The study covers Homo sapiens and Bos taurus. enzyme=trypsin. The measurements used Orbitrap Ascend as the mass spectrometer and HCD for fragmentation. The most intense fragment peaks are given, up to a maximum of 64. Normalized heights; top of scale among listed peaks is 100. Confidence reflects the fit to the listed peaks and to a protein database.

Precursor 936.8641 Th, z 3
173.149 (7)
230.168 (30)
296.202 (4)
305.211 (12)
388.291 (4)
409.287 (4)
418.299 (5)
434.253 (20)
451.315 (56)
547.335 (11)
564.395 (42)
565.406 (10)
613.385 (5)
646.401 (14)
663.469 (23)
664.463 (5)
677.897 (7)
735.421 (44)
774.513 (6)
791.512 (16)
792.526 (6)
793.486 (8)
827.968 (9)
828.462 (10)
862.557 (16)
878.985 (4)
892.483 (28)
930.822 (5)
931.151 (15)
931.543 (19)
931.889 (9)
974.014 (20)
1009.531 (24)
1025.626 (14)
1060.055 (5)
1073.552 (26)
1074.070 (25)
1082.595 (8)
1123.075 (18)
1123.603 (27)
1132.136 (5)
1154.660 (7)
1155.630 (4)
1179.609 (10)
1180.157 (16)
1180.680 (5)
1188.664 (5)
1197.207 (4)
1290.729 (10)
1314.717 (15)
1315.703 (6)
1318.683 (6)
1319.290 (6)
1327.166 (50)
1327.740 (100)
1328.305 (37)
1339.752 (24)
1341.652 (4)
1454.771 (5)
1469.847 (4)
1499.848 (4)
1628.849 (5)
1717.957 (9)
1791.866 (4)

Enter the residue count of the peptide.
16 residues.

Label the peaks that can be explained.
451.315 is y1 | 564.395 is y2 | 663.469 is y3 | 791.512 is y4 | 862.557 is y5 | 1025.626 is y6 | 1154.660 is y7 | 1339.752 is y9 | 1454.771 is y10 | 434.253 is b1 | 547.335 is b2 | 646.401 is b3 | 793.486 is b4 | 613.385 is b5++ | 677.897 is b6++ | 1469.847 is b7 | 735.421 is b7++ | 827.968 is b9++ | 892.483 is b10++ | 974.014 is b11++ | 1009.531 is b12++ | 1073.552 is b13++ | 1123.075 is b14++ | 774.513 is y4-NH3 | 792.526 is internal LVFK(+304.21) | 305.211 is tag ion | 828.462 is b9++ iso1

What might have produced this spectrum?
(+304.21)-ELVFK(+304.21)EDGQEYAQVIK(+304.21)
Confidence: high

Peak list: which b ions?
b1, b2, b3, b4, b5, b6, b7, b9, b10, b11, b12, b13 and b14.

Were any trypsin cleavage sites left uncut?
1 skipped, after K5.